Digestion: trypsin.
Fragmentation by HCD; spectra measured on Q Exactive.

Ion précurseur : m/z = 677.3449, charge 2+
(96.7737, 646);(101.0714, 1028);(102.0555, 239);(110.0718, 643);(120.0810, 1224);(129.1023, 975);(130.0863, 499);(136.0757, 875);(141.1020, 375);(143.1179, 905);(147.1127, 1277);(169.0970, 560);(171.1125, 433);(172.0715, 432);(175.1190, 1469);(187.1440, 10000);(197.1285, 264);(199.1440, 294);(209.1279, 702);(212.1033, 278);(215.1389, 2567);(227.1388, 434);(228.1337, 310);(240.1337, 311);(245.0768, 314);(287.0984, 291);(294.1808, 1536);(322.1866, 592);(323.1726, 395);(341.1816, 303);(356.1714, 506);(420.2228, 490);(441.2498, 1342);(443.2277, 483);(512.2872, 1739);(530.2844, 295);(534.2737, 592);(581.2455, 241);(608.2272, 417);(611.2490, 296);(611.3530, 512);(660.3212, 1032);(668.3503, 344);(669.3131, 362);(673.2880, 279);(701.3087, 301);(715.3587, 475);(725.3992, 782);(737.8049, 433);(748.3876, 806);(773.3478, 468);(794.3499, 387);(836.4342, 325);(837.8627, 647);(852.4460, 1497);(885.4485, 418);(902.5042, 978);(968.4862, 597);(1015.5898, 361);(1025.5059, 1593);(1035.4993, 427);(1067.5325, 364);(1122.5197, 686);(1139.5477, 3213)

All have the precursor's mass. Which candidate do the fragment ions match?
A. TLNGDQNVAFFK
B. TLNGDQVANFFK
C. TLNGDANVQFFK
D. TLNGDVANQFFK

A fits best.

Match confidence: 99%
Ion assignments:
147.1127: y1+
294.1808: y2+
441.2498: y3+
512.2872: y4+
611.3530: y5+
725.3992: y6+
968.4862: y8+
1025.5059: y9+
1139.5477: y10+
215.1389: b2+
129.1023: y1-H2O+
130.0863: y1-NH3+
836.4342: y7-NH3+
1122.5197: y10-NH3+
197.1285: b2-H2O+
187.1440: a2+
143.1179: int(VA-CO)
171.1125: int(VA)
172.0715: int(NG)
228.1337: int(LN)
287.0984: int(NGD)
101.0714: imm. Q
120.0810: imm. F